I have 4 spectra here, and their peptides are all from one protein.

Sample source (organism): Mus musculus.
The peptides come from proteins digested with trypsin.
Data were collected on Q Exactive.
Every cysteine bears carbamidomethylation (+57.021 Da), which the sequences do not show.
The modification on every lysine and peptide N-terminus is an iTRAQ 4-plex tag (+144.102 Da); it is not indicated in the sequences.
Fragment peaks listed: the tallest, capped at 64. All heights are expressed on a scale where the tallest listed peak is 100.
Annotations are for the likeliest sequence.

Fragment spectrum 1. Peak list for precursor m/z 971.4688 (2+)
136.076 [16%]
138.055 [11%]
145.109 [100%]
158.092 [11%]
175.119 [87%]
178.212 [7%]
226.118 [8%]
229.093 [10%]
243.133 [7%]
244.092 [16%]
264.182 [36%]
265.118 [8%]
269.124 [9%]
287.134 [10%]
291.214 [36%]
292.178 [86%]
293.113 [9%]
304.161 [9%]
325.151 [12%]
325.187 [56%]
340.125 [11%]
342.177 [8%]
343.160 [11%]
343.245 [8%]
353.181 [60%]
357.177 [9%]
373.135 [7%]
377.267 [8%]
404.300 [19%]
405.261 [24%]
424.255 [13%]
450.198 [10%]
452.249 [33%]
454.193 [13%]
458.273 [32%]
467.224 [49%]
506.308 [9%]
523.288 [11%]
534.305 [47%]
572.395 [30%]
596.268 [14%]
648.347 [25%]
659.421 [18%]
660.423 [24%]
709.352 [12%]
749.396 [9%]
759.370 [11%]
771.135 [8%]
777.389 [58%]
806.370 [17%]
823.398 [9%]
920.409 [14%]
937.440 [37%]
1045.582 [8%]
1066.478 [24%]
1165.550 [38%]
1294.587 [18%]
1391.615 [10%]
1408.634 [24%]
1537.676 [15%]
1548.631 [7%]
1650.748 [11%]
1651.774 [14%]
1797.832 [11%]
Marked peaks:
mz,ion
175.119,y1
304.161,y2
467.224,y3
596.268,y4
709.352,y5
823.398,y6
937.440,y7
1066.478,y8
1165.550,y9
1294.587,y10
1408.634,y11
1537.676,y12
1650.748,y13
292.178,b1
405.261,b2
534.305,b3
648.347,b4
777.389,b5
158.092,y1-17
287.134,y2-17
450.198,y3-17
806.370,y6-17
920.409,y7-17
1391.615,y11-17
264.182,a1
377.267,a2
506.308,a3
749.396,a5
229.093,int(NN)
243.133,int(LE)
244.092,int(EN)
265.118,int(EY-28)
293.113,int(EY)
325.151,int(NEV-18)
342.177,int(NNI)
343.160,int(NEV)
357.177,int(LEN)
373.135,int(ENE)
136.076,immonium Y
145.109,tag ion
Suggested sequence: FLENEVENNIEYER
Certainty: 0.99

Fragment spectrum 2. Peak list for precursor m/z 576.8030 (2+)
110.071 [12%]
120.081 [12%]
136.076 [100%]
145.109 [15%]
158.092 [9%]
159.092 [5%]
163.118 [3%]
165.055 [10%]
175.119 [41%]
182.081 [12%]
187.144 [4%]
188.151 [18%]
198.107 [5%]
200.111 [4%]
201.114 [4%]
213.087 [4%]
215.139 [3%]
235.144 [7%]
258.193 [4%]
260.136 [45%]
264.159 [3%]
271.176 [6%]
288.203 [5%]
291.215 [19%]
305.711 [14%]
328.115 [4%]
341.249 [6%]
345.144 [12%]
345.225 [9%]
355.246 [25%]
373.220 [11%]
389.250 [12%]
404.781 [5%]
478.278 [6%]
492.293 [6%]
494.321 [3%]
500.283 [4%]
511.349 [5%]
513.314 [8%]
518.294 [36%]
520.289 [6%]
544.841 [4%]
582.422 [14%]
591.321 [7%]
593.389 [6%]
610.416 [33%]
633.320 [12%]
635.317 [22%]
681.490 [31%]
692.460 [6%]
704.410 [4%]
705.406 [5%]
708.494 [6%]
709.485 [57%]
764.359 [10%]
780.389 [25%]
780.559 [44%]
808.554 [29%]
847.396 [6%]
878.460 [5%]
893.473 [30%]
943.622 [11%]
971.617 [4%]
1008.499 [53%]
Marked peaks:
mz,ion
175.119,y1
288.203,y2
389.250,y3
518.294,y4
633.320,y5
780.389,y6
893.473,y7
260.136,b1
373.220,b2
520.289,b3
635.317,b4
764.359,b5
158.092,y1-17
271.176,y2-17
500.283,y4-18
847.396,b6-18
345.225,a2
492.293,a3
120.081,immonium F
145.109,tag ion
Suggested sequence: DIFDETLR
Certainty: 0.99

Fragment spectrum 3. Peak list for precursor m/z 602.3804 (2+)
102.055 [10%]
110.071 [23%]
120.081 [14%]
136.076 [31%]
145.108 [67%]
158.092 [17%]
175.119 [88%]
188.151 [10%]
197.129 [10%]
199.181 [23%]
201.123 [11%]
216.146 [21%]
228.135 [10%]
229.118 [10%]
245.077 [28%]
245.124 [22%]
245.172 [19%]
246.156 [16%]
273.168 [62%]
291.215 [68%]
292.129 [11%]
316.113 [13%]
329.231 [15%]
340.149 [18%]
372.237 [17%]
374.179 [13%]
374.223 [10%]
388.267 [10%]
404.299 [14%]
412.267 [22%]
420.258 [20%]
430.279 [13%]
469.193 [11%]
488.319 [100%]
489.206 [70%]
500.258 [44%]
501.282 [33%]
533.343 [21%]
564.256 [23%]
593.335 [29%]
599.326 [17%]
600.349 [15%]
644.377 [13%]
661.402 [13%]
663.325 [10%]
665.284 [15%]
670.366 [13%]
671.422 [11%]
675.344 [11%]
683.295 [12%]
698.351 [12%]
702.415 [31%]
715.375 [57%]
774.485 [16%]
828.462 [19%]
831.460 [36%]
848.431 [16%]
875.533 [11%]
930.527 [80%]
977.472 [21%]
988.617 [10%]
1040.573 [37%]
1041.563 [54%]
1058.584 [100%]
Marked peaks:
mz,ion
291.215,y1
420.258,y2
533.343,y3
661.402,y4
774.485,y5
875.533,y6
988.617,y7
216.146,b1
329.231,b2
430.279,b3
671.422,b5
644.377,y4-17
412.267,b3-18
188.151,a1
102.055,immonium E
145.108,tag ion
Suggested sequence: ALTLQLEK
Certainty: 0.99

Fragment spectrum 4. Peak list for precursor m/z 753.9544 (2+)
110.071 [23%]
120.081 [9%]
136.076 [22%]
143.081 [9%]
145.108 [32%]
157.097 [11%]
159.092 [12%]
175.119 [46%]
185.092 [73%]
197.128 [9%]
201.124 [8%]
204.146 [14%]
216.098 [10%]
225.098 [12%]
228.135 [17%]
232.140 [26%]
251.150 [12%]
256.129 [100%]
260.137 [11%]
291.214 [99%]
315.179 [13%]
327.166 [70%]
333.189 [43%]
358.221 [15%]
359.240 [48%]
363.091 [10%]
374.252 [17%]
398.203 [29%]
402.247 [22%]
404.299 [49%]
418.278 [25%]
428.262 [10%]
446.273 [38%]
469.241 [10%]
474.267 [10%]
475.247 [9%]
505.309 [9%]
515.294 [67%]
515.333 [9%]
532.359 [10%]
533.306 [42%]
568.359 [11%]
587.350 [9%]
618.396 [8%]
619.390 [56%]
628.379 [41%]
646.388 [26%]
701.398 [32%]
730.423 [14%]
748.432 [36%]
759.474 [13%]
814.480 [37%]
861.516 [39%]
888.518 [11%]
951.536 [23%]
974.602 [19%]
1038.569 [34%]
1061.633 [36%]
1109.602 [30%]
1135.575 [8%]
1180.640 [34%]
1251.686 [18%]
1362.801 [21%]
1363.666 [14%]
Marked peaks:
mz,ion
291.214,y1
404.299,y2
532.359,y3
619.390,y4
748.432,y5
861.516,y6
974.602,y7
1061.633,y8
232.140,b1
333.189,b2
446.273,b3
533.306,b4
646.388,b5
759.474,b6
888.518,b7
515.333,y3-17
730.423,y5-18
315.179,b2-18
428.262,b3-18
515.294,b4-18
628.379,b5-18
204.146,a1
418.278,a3
505.309,a4
618.396,a5
201.124,int(LS)
216.098,int(SQ)
145.108,tag ion
Suggested sequence: STLSLLESQIK
Certainty: 0.99

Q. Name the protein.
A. Coiled-coil domain-containing protein 39 (Ccdc39, Q9D5Y1).

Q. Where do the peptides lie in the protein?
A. ALTLQLEK (173-180), FLENEVENNIEYER (268-281), DIFDETLR (338-345), STLSLLESQIK (496-506).

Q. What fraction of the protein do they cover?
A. Sequence coverage is 4% (41 of 937 residues).